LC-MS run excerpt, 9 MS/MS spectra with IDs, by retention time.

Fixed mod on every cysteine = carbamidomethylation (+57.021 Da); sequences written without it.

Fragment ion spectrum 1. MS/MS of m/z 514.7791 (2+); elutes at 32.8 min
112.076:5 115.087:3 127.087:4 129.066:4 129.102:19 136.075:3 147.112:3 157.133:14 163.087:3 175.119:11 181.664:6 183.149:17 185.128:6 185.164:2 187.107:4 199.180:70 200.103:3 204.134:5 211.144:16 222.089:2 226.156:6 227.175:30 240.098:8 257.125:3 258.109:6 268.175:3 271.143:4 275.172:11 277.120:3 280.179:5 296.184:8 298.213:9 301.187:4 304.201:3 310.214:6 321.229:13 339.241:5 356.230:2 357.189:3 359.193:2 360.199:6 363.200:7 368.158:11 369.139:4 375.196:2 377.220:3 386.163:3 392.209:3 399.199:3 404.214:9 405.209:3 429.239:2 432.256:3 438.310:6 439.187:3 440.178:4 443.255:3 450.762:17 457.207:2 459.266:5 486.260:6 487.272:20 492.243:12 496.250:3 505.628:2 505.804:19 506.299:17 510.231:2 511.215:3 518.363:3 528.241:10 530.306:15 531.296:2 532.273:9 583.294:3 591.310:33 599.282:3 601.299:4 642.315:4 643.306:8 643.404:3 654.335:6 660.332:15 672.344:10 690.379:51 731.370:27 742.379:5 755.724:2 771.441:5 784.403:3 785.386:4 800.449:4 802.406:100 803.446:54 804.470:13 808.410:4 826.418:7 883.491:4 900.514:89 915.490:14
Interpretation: EQQIAVANR, very likely
PTMs: none
Theoretical neutral mass: 1027.5411 Da
Cleavages seen: 6 of 8
Assigned peaks: 175.119 y1; 240.098 b2-H2O; 258.109 b2; 360.199 y3; 368.158 b3-H2O; 369.139 b3-NH3; 386.163 b3; 459.266 y4; 530.306 y5; 771.441 y7
Likely also present: LLAAQQEAGK/2 at m/z 514.79, with 147.112 y1; 204.134 y2; 227.175 b2; 275.172 y3; 298.213 b3; 404.214 y4; 532.273 y5; 660.332 y6; 731.370 y7; 802.406 y8; 915.490 y9

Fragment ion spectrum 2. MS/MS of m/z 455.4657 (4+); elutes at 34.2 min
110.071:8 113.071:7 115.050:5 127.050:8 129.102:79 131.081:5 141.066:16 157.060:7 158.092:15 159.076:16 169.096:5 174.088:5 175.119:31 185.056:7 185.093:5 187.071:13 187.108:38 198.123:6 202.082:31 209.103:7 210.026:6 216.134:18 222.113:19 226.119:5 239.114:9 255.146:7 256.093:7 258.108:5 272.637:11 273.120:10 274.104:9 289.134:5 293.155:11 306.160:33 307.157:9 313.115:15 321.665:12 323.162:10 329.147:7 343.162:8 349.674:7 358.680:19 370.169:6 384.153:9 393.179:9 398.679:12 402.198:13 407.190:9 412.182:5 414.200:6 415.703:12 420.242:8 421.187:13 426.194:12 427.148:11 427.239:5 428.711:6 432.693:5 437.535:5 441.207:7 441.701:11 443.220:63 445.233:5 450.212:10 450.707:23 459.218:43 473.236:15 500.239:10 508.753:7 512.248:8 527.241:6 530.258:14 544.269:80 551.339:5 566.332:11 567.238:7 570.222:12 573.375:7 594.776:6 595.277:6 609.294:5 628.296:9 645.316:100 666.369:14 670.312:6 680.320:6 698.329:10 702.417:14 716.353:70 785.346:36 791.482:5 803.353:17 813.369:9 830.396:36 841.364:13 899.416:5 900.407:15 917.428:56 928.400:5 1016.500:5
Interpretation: SKGEAGTGDVSNATTHMR, very likely; or KSGEAGTGDVSNATTHMR, long shot
PTMs: none
Theoretical neutral mass: 1817.8326 Da
Cleavages seen: 14 of 17
Assigned peaks (best match): 110.071 imm H; 131.081 internal GT-CO; 141.066 internal GT-H2O; 158.092 y1-NH3; 159.076 internal GT; 169.096 internal VS-H2O; 174.088 internal SN-CO; 175.119 y1; 187.071 internal GE; 187.108 internal VS; 198.123 b2-H2O; 202.082 internal SN; 216.134 b2; 222.113 y3++; 239.114 internal TH; 255.146 b3-H2O; 256.093 internal TGD-H2O; 258.108 internal GEA; 272.637 y4++; 273.120 internal SNA; 274.104 internal TGD; 289.134 y2-NH3; 306.160 y2; 323.162 y5++; 349.674 y6-H2O++; 358.680 y6++; 393.179 b9-H2O++; 402.198 b4; 407.190 y7-NH3++; 415.703 y7++; 426.194 y3-NH3; 443.220 y3; 450.212 y8-H2O++; 450.707 y8-NH3++; 459.218 y8++; 473.236 b5; 500.239 y9-NH3++; 508.753 y9++; 512.248 b6-H2O; 527.241 y4-NH3; 530.258 b6; 544.269 y4; 594.776 y11++; 595.277 y11++ iso1; 645.316 y5; 670.312 b8-H2O; 716.353 y6; 785.346 b9-H2O; 803.353 b9; 813.369 y7-NH3; 830.396 y7; 899.416 y8-H2O; 900.407 y8-NH3; 917.428 y8; 1016.500 y9

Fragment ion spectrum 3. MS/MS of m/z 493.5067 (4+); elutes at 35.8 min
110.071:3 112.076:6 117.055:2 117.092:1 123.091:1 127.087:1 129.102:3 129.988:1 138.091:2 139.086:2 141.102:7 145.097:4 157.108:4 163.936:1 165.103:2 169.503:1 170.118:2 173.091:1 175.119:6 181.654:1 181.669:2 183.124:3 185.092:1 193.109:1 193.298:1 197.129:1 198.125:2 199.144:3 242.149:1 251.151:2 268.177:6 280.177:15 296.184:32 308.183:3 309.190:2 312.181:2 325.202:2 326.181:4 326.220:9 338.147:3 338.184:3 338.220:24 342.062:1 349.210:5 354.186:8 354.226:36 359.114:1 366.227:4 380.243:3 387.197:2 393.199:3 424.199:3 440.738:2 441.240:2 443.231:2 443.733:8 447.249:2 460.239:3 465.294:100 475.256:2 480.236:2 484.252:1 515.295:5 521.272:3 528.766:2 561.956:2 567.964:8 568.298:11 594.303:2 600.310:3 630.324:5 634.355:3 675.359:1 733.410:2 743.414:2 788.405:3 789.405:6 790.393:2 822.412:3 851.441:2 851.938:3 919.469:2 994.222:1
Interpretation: TAPPARPPSTDHIDKPDR, very likely
PTMs: none
Theoretical neutral mass: 1969.9970 Da
Cleavages seen: 8 of 17
Assigned peaks: 110.071 imm H; 145.097 a2; 157.108 y1-H2O; 173.091 b2; 175.119 y1; 242.149 a3; 387.197 y3; 440.738 y7++; 515.295 y4; 567.964 y15+++; 568.298 y15+++ iso1; 600.310 y16+++; 630.324 y5; 743.414 y6; 851.441 y15++; 851.938 y15++ iso1

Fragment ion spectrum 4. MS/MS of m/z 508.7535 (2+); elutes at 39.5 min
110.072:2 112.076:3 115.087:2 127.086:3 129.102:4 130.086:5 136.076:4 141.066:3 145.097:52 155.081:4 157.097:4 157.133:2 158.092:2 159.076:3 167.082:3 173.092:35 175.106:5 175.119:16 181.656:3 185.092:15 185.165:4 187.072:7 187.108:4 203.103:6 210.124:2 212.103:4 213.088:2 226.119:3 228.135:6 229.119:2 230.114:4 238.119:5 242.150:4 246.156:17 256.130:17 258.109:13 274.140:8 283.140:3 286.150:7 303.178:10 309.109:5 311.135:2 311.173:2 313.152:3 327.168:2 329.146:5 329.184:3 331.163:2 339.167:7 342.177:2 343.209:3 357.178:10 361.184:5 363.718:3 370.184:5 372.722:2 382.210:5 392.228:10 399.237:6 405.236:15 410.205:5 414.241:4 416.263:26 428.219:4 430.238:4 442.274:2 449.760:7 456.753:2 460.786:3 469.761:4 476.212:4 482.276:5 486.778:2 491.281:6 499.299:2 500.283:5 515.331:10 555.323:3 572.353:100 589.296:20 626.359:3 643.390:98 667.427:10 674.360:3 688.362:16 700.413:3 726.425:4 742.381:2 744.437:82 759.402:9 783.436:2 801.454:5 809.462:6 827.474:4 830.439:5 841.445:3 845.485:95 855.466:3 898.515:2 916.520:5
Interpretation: ADAAVIDDAR, very likely
PTMs: none
Theoretical neutral mass: 1015.4934 Da
Cleavages seen: 8 of 9
Assigned peaks: 158.092 y1-NH3; 159.076 a2; 175.119 y1; 187.072 b2; 230.114 a3; 246.156 y2; 258.109 b3; 286.150 y5-H2O++; 311.135 b4-H2O; 329.146 b4; 361.184 y3; 410.205 b5-H2O; 428.219 b5; 476.212 y4; 589.296 y5; 688.362 y6; 742.381 y7-NH3; 759.402 y7; 830.439 y8
Likely also present: TATTAGVLQR/2 at m/z 509.29, with 173.092 b2; 274.140 b3; 303.178 y2; 416.263 y3; 515.331 y4; 572.353 y5; 643.390 y6; 744.437 y7; 845.485 y8; 916.520 y9

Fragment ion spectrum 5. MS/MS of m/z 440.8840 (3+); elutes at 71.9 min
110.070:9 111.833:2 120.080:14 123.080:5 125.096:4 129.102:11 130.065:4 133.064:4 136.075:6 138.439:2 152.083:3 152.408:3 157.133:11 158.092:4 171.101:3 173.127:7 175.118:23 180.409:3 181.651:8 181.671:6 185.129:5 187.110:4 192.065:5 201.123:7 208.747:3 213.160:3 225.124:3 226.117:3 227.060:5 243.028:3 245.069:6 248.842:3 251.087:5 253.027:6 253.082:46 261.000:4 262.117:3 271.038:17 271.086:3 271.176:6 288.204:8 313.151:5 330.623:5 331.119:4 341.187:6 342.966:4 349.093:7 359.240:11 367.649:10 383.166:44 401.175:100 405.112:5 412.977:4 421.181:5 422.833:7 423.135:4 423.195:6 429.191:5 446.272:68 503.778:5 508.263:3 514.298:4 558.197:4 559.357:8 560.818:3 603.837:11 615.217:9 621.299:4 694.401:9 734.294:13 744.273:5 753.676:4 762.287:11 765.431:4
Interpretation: SSMHDGFISALR, near certain
PTMs: none
Theoretical neutral mass: 1319.6292 Da
Cleavages seen: 8 of 11
Assigned peaks: 110.070 imm H; 120.080 imm F; 158.092 y1-NH3; 175.118 y1; 271.176 y2-NH3; 288.204 y2; 359.240 y3; 446.272 y4; 508.263 y9++; 558.197 b5; 559.357 y5; 615.217 b6; 734.294 a7; 744.273 b7-H2O; 762.287 b7

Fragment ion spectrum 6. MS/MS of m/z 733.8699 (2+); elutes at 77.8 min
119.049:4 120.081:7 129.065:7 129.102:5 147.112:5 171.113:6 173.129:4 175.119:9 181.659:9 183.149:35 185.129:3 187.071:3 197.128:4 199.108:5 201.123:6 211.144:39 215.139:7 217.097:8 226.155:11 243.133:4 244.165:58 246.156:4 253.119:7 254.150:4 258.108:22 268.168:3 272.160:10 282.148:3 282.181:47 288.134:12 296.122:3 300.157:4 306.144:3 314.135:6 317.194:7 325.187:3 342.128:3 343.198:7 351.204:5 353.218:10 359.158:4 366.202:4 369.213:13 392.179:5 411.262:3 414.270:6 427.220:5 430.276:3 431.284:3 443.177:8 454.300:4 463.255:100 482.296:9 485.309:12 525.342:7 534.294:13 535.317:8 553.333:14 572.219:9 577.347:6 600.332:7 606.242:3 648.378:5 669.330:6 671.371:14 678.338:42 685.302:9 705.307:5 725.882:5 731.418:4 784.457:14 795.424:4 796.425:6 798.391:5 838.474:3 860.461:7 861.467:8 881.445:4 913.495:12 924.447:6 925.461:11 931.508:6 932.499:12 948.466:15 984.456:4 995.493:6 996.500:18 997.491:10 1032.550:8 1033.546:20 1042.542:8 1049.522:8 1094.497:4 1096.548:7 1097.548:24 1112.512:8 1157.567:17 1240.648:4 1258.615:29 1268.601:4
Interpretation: AGEITAEM(+15.99)AFIAAR, very likely
PTMs: oxidation on M8
Theoretical neutral mass: 1465.7235 Da
Cleavages seen: 12 of 13
Assigned peaks: 120.081 imm F; 129.065 b2; 175.119 y1; 246.156 y2; 258.108 b3; 317.194 y3; 430.276 y4; 577.347 y5; 648.378 y6; 731.418 y7-CH4SO; 795.424 y7; 860.461 y8-CH4SO; 861.467 y8-CH4SO iso1; 924.447 y8; 995.493 y9; 1032.550 y10-CH4SO; 1096.548 y10

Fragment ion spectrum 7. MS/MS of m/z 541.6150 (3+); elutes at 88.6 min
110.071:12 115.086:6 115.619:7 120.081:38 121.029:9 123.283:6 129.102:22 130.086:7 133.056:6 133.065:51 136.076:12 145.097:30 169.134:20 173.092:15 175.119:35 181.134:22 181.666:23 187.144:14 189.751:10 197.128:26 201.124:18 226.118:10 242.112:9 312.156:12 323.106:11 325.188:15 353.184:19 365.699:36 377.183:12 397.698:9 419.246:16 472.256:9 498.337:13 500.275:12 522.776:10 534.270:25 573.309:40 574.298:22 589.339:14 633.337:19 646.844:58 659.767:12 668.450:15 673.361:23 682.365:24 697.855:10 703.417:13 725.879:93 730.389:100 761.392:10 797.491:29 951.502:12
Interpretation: TASAFFAAELDRPAR, very likely
PTMs: none
Theoretical neutral mass: 1621.8213 Da
Cleavages seen: 6 of 14
Assigned peaks: 120.081 imm F; 145.097 a2; 173.092 b2; 175.119 y1; 242.112 b3-H2O; 377.183 internal ASAF; 573.309 y10++; 646.844 y11++; 673.361 y12-H2O++; 682.365 y12++; 725.879 y13++; 761.392 y14++

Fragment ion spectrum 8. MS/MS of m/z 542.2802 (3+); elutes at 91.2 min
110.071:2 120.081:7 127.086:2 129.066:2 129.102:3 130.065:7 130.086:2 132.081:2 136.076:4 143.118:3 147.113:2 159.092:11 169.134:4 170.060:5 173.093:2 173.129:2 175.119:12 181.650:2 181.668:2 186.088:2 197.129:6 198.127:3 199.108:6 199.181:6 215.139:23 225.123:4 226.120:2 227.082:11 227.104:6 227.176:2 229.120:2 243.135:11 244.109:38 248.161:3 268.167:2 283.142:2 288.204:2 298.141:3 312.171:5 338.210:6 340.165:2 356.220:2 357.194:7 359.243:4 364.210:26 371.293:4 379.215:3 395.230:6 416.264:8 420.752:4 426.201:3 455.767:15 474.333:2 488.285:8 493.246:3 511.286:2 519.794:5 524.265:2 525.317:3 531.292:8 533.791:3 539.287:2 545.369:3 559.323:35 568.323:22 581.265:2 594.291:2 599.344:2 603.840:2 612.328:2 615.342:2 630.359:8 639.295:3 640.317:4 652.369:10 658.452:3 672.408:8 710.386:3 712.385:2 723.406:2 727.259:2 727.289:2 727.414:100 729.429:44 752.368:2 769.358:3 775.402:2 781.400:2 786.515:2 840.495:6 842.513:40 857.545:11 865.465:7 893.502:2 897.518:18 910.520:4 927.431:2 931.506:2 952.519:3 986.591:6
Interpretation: LIEATAVSAEFGMTGK, very likely
PTMs: none
Theoretical neutral mass: 1623.8178 Da
Cleavages seen: 8 of 15
Assigned peaks: 120.081 imm F; 129.102 y1-H2O; 130.086 y1-NH3; 147.113 y1; 199.181 a2; 227.176 b2; 338.210 b3-H2O; 356.220 b3; 493.246 y5; 599.344 b6; 640.317 y6; 769.358 y7; 927.431 y9
Likely also present: EILGIAEAIR/2 at m/z 542.82, with 175.119 y1; 243.135 b2; 288.204 y2; 359.243 y3; 488.285 y4; 559.323 y5; 672.408 y6; 729.429 y7; 842.513 y8

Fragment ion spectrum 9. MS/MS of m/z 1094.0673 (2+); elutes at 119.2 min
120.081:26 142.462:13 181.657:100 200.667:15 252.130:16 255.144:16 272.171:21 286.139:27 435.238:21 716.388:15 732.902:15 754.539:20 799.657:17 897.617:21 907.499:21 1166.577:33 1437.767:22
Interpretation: VADFLGFATVFNSVGQVYPR, very likely
PTMs: none
Theoretical neutral mass: 2186.1160 Da
Cleavages seen: 5 of 19
Assigned peaks: 120.081 imm F; 255.144 y2-NH3; 272.171 y2; 286.139 b3; 435.238 y3; 1166.577 y10; 1437.767 y13

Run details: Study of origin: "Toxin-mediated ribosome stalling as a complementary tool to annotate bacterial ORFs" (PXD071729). organism=Mycobacterium tuberculosis H37Rv. The sample was digested using trypsin. MS instrument: Orbitrap Eclipse.